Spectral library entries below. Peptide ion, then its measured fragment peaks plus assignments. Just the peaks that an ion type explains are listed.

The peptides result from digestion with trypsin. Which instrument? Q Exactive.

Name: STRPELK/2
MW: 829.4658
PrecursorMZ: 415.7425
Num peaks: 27
112.086 5 Imm-R-NH3
129.103 47 y_1-H2O
130.087 42 y_1-NH3
147.113 31 y_1
161.093 6 a_2
189.087 5 b_2
199.108 3 internal PE-CO
227.103 10 internal PE
242.186 1 y_2-H2O
254.162 1 internal RP
260.197 16 y_2
286.147 1 b_5++
328.162 3 b_3-NH3
345.189 18 b_3
355.209 3 internal TRP
383.205 2 internal RPE
442.242 5 b_4
484.251 2 internal TRPE
486.292 2 y_4
543.290 37 a_5
553.278 1 b_5-H2O
554.257 1 b_5-NH3
571.285 100 b_5
642.391 3 y_5
656.372 21 a_6
684.367 9 b_6
830.473 10 precursor
ID confidence: almost certain

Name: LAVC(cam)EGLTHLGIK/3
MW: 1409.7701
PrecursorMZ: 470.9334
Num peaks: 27
102.056 11 Imm-E
110.072 47 Imm-H
129.103 39 y_1-H2O
130.087 37 y_1-NH3
133.043 59 Imm-C(cam)
143.118 76 internal AV-CO
147.113 57 y_1
157.134 100 a_2
171.114 15 internal AV
185.129 72 b_2
232.112 10 internal VC(cam)-CO
239.115 22 internal TH
251.151 13 internal HL
260.107 14 internal VC(cam)
262.086 42 internal C(cam)E-CO
290.081 32 internal C(cam)E
317.220 34 y_3
347.102 31 internal C(cam)EG
409.221 19 internal GLTH
430.303 34 y_4
567.363 31 y_5
668.414 44 y_6
838.515 89 y_8
949.551 17 y_9-H2O
967.568 26 y_9
1109.567 20 y_10-H2O
1127.581 57 y_10
ID confidence: almost certain

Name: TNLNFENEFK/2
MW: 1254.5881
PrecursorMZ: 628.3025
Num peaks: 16
102.055 19 Imm-E
120.081 59 Imm-F
130.087 25 y_1-NH3
147.113 41 y_1
188.103 16 a_2
199.071 19 b_2-NH3
216.098 100 b_2
294.181 23 y_2
391.159 27 internal NFE
537.263 17 y_4
648.297 9 y_5-H2O
666.301 9 y_5
813.370 32 y_6
910.386 11 y_7-NH3
927.412 23 y_7
1040.509 12 y_8
ID confidence: almost certain